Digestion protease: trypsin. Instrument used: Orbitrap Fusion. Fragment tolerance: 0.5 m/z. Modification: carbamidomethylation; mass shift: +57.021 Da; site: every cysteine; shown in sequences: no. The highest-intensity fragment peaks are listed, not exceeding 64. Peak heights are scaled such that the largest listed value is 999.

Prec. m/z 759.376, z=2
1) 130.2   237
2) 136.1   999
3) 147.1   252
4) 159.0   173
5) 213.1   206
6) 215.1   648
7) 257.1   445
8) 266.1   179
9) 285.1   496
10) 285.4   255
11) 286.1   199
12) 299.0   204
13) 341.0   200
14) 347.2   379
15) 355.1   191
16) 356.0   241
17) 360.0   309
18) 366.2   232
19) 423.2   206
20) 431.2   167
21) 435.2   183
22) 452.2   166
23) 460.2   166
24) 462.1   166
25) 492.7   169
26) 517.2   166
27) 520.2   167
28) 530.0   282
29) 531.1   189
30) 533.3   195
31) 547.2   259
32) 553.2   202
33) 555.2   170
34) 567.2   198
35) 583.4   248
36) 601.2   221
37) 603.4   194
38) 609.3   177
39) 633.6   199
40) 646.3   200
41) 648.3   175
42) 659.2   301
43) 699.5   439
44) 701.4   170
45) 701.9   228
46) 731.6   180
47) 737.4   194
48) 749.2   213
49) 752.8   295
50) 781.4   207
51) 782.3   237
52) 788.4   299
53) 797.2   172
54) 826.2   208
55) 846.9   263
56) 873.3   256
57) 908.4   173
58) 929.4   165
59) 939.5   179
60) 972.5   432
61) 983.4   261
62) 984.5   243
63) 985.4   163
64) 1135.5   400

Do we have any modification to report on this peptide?
Yes - oxidation on M5.

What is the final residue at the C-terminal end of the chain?
That is lysine (K).

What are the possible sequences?
HFVYM[Oxidation]SSAGVYLK, 99%

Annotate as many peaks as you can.
- 136.1: imm Y
- 147.1: y1
- 257.1: a2
- 285.1: b2
- 366.2: b3-H2O
- 423.2: y3
- 547.2: b4
- 737.4: y7
- 781.4: b6
- 939.5: b8

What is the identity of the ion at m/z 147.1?
That's y1 at m/z 147.1, in other words the last residue (K), charge 1+.

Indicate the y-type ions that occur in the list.
y1, y3 and y7.

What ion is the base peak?
m/z 136.1 = imm Y; the immonium ion of tyrosine.